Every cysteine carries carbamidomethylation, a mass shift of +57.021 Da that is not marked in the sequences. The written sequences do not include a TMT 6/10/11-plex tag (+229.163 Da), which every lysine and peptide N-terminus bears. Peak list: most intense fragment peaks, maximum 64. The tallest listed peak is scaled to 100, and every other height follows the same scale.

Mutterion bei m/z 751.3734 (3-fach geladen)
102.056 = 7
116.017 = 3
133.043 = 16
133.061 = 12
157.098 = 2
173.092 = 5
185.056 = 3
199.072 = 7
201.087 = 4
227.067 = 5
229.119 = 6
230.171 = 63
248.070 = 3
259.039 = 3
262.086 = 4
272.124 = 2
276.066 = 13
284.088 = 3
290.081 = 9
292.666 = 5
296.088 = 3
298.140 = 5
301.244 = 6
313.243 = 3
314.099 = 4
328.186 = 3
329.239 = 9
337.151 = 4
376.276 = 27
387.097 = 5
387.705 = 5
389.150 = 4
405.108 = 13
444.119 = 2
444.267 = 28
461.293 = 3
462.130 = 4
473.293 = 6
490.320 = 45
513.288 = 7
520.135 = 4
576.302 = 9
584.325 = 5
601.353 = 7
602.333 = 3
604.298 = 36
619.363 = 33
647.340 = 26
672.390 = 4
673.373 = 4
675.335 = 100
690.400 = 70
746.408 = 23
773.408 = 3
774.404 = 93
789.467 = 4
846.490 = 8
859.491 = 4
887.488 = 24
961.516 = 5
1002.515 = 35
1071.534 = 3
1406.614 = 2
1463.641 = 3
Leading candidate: VDCAVLDCEDGVAENK
Estimated confidence: confident
Next best: none
Modified residues: only the fixed ones
Intensity explained: 90%
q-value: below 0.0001
Source protein: Citramalyl-CoA lyase, mitochondrial (Clybl, Q8R4N0)
Protein's organism: Mus musculus
Neutral mass: 2251.098 Da
Interpreted peaks:
y1 376.276
y2 490.320
y3 619.363
y4 690.400
y5 789.467
y6 846.490
y7 961.516
b1 329.239
b2 444.267
b3 604.298
b4 675.335
b5 774.404
b6 887.488
b7 1002.515
b10 1406.614
b11 1463.641
y2-NH3 473.293
y3-H2O 601.353
y3-NH3 602.333
y4-H2O 672.390
y4-NH3 673.373
a1 301.244
a3 576.302
a4 647.340
a5 746.408
a6 859.491
GV internal 157.098
AE-CO internal 173.092
AE internal 201.087
LD internal 229.119
DC-CO internal 248.070
CE-CO internal 262.086
DGV internal 272.124
DC internal 276.066
CE internal 290.081
VLD internal 328.186
DCE-H2O internal 387.097
LDC internal 389.150
DCE internal 405.108
CEDG internal 462.130
DCED internal 520.135
E immonium 102.056
C(cam) immonium 133.043
intact tag 230.171

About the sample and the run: The sample was taken from Mus musculus. Conditions of this sample: material: skeletal muscle. Proteins were proteolysed with trypsin. The mass spectrometer used for acquisition was Q Exactive HF.